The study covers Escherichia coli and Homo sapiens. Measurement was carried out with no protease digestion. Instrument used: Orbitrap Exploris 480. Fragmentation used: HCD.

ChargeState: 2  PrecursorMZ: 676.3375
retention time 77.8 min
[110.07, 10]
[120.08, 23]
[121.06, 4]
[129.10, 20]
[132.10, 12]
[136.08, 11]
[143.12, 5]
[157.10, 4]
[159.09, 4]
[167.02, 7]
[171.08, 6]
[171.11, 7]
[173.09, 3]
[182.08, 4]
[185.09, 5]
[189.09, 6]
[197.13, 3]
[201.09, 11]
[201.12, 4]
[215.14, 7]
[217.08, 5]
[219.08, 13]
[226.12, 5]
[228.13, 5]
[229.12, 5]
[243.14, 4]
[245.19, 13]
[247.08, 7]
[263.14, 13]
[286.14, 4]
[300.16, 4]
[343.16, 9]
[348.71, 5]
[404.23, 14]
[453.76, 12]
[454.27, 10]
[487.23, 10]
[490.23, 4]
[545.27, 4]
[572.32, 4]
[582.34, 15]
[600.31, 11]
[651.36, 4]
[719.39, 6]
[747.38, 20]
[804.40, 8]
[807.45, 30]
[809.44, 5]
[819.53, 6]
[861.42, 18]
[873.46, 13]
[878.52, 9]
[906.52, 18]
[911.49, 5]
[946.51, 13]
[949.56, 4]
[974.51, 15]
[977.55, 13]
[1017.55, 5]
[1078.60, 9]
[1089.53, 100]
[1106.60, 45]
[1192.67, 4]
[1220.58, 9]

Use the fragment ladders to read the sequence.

The precursor is at m/z 676.3375, its charge is 2+, and its neutral mass is 1350.660 Da.

b ions read from the N-terminal end; the starting point is a proton (1.007):
b2 217.08: +216.07 = a gap consistent with D + T, or E + S
b4 487.23: +270.15 = a gap consistent with N + R
b5 600.31: +113.08 = L/I
b6 747.38: +147.07 = F
b7 804.40: +57.02 = G
b8 861.42: +57.02 = G
b9 974.51: +113.09 = L/I
b10 1089.53: +115.02 = D
b11 1220.58: +131.05 = M
Gap from the last b ion to MH+ - H2O: 113.08 = L/I

From these steps alone: [216.07 Da][270.15 Da]LFGGLDML. I and L are not distinguished.

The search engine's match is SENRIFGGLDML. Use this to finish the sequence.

Gap 216.07 -> SE (216.075)
Gap 270.15 -> NR (270.144)
The peptide's calculated mass is 1350.660 Da.

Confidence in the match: 0.99
Peaks accounted for: [(1089.53, "b10"), (120.08, "immonium F"), (747.38, "b6"), (861.42, "b8"), (974.51, "b9"), (263.14, "y2"), (946.51, "a9"), (132.10, "y1"), (600.31, "b5"), (487.23, "b4"), (1220.58, "b11"), (343.16, "internal GGLD"), (804.40, "b7"), (719.39, "a6"), (189.09, "a2"), (228.13, "internal GGL"), (217.08, "b2"), (572.32, "a5"), (286.14, "internal GLD"), (545.27, "b10 2+")]